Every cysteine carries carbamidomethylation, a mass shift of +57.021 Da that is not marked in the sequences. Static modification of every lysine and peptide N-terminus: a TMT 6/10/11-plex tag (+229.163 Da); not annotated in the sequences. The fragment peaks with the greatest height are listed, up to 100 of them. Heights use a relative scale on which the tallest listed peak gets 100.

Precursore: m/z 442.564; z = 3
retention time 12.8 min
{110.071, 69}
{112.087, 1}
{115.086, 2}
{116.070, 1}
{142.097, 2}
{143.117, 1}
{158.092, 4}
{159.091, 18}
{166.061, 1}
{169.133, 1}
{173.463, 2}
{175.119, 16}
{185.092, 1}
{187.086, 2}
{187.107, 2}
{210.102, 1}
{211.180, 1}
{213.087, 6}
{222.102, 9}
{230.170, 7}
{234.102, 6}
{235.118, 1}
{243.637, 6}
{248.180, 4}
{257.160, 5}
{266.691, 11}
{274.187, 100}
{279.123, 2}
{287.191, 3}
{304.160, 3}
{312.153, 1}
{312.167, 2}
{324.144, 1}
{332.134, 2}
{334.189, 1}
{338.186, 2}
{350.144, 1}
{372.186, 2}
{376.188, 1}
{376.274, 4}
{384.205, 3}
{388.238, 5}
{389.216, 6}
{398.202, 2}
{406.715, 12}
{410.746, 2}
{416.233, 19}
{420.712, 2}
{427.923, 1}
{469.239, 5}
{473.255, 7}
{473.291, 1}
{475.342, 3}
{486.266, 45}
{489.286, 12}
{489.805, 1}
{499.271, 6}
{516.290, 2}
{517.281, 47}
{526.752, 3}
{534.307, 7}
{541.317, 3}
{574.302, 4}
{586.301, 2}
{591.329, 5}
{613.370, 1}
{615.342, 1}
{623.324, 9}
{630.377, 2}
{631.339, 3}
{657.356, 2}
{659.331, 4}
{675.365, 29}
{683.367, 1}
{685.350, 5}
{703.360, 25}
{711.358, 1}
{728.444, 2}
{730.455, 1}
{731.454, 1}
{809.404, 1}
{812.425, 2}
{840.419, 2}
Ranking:
1) GETWHPDVR, 99%
Molecular formula: C56[13C]4H89N16[15N]O17 | Calculated mass: 1324.6727 Da | Intensity explained: 77% | Bond coverage: 8 of 8 | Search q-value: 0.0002 | Protein: Mitochondrial intermediate peptidase (CTHT_0053100, G0SDV2) | Protein's organism: Chaetomium thermophilum | Residues the ladder does not order: none
Fragment ions: 110.071: Imm-H; 112.087: Imm-R-NH3; 158.092: y(1)-NH3; 159.091: Imm-W; 175.119: y(1); 185.092: int. PD-CO; 213.087: int. PD; 230.170: cleaved tag; 235.118: int. HP; 243.637: y(4)++; 257.160: y(2)-NH3; 274.187: y(2); 287.191: b(1); 312.153: int. PDV; 312.167: y(5)++; 324.144: int. WH; 350.144: int. HPD; 372.186: y(3)-NH3; 388.238: a(2); 389.216: y(3); 416.233: b(2); 420.712: b(5)++; 469.239: b(6)++; 486.266: y(4); 489.286: a(3); 499.271: b(3)-H2O; 517.281: b(3); 526.752: b(7)++; 623.324: y(5); 675.365: a(4); 685.350: b(4)-H2O; 703.360: b(4); 809.404: y(6); 812.425: a(5); 840.419: b(5)

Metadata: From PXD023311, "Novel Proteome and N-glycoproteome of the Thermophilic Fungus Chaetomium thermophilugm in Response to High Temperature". In terms of species, the sample is from Thermochaetoides thermophila. The sample: strain: CGMCC 3.17990; material: mycelium; medium: CCM medium; time: 3 days growth; temperature: 30, 50 and 55 °C mixed in one TMT set; fraction: 9. The protease used was trypsin. Data were collected with HCD fragmentation on Q Exactive Plus.